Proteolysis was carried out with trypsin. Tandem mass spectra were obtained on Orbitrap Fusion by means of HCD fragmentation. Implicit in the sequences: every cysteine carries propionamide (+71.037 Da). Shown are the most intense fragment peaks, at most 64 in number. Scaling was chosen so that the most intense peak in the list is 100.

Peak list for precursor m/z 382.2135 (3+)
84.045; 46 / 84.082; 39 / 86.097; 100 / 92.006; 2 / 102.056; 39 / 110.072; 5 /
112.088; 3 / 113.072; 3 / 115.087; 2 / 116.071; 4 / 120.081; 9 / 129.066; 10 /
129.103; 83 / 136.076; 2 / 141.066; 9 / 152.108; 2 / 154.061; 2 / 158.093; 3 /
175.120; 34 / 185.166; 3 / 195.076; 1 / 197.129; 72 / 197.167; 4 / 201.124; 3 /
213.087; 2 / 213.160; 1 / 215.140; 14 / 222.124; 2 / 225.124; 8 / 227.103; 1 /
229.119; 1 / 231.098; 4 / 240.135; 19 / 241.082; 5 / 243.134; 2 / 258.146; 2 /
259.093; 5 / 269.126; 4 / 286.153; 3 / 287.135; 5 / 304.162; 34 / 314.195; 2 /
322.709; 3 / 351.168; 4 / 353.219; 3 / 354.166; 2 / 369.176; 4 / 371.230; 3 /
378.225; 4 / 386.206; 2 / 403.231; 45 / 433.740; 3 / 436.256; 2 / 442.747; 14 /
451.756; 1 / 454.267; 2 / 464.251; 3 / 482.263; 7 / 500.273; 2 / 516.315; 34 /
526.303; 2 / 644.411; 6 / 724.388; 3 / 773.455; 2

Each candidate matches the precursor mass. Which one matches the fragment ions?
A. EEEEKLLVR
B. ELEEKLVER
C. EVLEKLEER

ELEEKLVER, labeled B.

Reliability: 99%
Peaks accounted for: 84.045 is imm. E-H2O | 84.082 is imm. K-NH3 | 86.097 is imm. L/I | 102.056 is a_1 | 112.088 is imm. R-NH3 | 158.093 is y_1-NH3 | 175.120 is y_1 | 185.166 is internal LV-CO | 201.124 is internal VE-CO | 213.160 is internal LV | 215.140 is a_2 | 225.124 is b_2-H2O | 229.119 is internal VE | 231.098 is internal EE-CO | 240.135 is internal EK-H2O | 241.082 is internal EE-H2O | 243.134 is b_2 | 258.146 is internal EK | 259.093 is internal EE | 286.153 is y_2-H2O | 287.135 is y_2-NH3 | 304.162 is y_2 | 314.195 is y_5-NH3^2 | 322.709 is y_5^2 | 353.219 is internal EKL-H2O | 354.166 is b_3-H2O | 371.230 is internal EKL | 378.225 is y_6-H2O^2 | 386.206 is y_3-NH3 | 403.231 is y_3 | 442.747 is y_7-H2O^2 | 451.756 is y_7^2 | 500.273 is internal LEEK | 516.315 is y_4 | 644.411 is y_5 | 724.388 is b_6-H2O | 773.455 is y_6